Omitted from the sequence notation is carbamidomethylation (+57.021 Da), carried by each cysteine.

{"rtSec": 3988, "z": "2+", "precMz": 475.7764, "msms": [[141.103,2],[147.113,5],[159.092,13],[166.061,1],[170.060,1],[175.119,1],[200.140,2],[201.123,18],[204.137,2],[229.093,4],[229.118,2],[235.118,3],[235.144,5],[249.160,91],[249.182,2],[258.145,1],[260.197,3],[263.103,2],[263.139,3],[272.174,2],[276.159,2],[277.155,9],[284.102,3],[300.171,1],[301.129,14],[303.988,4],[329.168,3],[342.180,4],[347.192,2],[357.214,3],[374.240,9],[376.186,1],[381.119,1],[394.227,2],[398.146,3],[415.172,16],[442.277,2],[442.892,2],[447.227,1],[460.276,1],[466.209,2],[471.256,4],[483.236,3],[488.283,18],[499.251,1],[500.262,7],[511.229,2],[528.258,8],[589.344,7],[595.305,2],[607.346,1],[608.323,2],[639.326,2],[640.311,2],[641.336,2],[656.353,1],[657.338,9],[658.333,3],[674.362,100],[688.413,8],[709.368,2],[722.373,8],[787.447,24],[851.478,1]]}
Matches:
1. VYVFIGPR | fairly confident, 90%
Mods: none; Mass error: -0.3 ppm; Explained intensity: 6%; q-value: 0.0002; Source protein: Olfactomedin like 1 (OLFML1, F1N583); Location: 175-182; Precursor neutral mass: 949.538 Da; Stretches of unproven order: I5-G6
Fragment matches:
m/z 175.12: y1
m/z 235.14: a2
m/z 263.14: b2
m/z 272.17: y2
m/z 442.28: y4
m/z 589.34: y5
m/z 688.41: y6
m/z 851.48: y7
Probable second peptide in the scan: YLWNNIK (2+, m/z 475.76): y1 147.11, y2 260.20, b2 277.16, y3 374.24, y4 488.28, y5 674.36, y6 787.45

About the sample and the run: The analysed material came from Bos taurus. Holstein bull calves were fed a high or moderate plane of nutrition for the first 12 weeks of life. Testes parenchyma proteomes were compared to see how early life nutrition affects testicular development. Recorded for this sample: material: testes parenchyma. The digestion used trypsin. Precursors were fragmented using HCD; instrument: Q Exactive.